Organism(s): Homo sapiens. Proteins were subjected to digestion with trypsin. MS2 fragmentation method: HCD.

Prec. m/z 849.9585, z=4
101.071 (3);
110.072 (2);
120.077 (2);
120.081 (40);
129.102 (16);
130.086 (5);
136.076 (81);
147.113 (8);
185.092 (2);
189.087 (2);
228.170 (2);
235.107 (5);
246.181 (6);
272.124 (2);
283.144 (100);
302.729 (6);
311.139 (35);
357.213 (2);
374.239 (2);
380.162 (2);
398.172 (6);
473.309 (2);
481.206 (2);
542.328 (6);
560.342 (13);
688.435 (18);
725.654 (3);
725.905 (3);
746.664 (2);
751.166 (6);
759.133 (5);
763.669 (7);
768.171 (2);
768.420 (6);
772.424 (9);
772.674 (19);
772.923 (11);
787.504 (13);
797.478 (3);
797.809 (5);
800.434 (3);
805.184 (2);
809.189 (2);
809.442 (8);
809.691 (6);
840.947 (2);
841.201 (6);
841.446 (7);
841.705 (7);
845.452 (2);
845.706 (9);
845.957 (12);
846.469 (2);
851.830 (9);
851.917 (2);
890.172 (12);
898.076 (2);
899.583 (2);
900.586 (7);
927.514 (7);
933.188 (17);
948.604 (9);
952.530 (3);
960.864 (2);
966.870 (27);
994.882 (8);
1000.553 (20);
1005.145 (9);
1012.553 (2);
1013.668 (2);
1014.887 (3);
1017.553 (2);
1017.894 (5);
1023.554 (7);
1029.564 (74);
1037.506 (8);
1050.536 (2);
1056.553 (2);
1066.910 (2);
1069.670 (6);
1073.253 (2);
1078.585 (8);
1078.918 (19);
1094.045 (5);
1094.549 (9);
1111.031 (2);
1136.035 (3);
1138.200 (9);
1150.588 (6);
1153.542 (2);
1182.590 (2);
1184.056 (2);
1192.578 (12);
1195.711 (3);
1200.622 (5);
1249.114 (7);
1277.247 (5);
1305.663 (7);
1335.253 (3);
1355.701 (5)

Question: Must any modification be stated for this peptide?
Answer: No modification to report.

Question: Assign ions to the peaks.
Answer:
y1: 147.113
y2: 246.181
y3: 374.239
y4: 473.309
y5: 560.342
y6: 688.435
y7: 787.504
y8: 900.586
y9: 1013.668
y17²⁺: 898.076
y18²⁺: 948.604
y19²⁺: 1005.145
y20²⁺: 1069.670
y21²⁺: 1138.200
y21³⁺: 759.133
y22²⁺: 1195.711
y22³⁺: 797.478
y23²⁺: 1277.247
y23³⁺: 851.830
y24³⁺: 890.172
y25³⁺: 933.188
y26³⁺: 966.870
y27³⁺: 1000.553
y28³⁺: 1029.564
y28⁴⁺: 772.424
y29³⁺: 1078.585
y29⁴⁺: 809.189
b2: 311.139
b3: 398.172
b20²⁺: 1136.035
b21²⁺: 1192.578
b22²⁺: 1249.114
b23²⁺: 1305.663
y1-H2O: 129.102
y1-NH3: 130.086
y2-H2O: 228.170
y3-NH3: 357.213
y5-H2O: 542.328
b3-H2O: 380.162
b4-H2O: 481.206
b21-NH3²⁺: 1184.056
a2: 283.144
precursor-H2O⁴⁺: 845.452
precursor-NH3⁴⁺: 845.706
ST internal: 189.087
FS internal: 235.107
imm Q: 101.071
imm H: 110.072
imm F: 120.081
imm Y: 136.076
y28⁴⁺ 13C: 772.674
y28⁴⁺ 13C2: 772.923
y22³⁺ 13C: 797.809
y29⁴⁺ 13C: 809.442
y29⁴⁺ 13C2: 809.691
precursor-NH3⁴⁺ 13C: 845.957
y29³⁺ 13C: 1078.918

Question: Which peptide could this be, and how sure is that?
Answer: YFSTTEDYDHEITGLRVSVGLLLVKSVQVK (very high)